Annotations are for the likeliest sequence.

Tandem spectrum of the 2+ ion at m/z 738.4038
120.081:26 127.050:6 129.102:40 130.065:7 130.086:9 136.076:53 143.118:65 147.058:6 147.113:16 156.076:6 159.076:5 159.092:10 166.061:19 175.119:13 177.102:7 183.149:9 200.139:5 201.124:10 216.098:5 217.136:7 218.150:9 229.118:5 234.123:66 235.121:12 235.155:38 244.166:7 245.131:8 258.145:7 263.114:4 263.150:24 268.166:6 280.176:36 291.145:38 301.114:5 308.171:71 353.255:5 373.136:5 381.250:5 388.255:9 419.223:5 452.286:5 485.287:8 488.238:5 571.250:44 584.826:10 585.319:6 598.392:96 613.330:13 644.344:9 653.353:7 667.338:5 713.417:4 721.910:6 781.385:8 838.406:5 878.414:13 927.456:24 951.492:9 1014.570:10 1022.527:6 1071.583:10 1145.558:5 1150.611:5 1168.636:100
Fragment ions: 147.113 [y(1) +K]; 218.150 [y(2) +A]; 388.255 [y(4) +GL]; 598.392 [y(6) +PL]; 713.417 [y(7) +D]; 1014.570 [y(10) +GPF]; 1071.583 [y(11) +G]; 1168.636 [y(12) +P]; 584.826 [y(12) 2+]; 653.353 [y(13) 2+ +H]; 308.171 [b(2) +(cam)-LH]; 878.414 [b(8)]; 488.238 [b(9) 2+ +P]; 129.102 [y(1)-H2O]; 130.086 [y(1)-NH3]; 200.139 [y(2)-H2O]; 201.124 [y(2)-NH3]; 644.344 [y(13)-H2O 2+]; 143.118 [a(1)]; 280.176 [a(2)]; 235.121 [internal HP]; 268.166 [internal PLG]; 381.250 [internal PLGL]; 452.286 [internal PLGLA]; 571.250 [internal PGGPFD]; 120.081 [Imm-F]
ID: (cam)-LHPGGPFDPLGLAK
Confidence in the match: weak, 55%
Close rivals: LH(cam)PGGPFDPLGLAK (very weak, 30%); another sequence or form (very weak, 15%)
Too few site-determining ions to place the modification firmly.
Precursor neutral mass: 1474.793 Da

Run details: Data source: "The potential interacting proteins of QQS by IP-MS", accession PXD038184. Source organism: Arabidopsis thaliana. Recorded for this sample: material: anthers; time: flower stage 12-15; extract: immunoprecipitate. Protease: trypsin. Instrument = LTQ; fragmentation = HCD.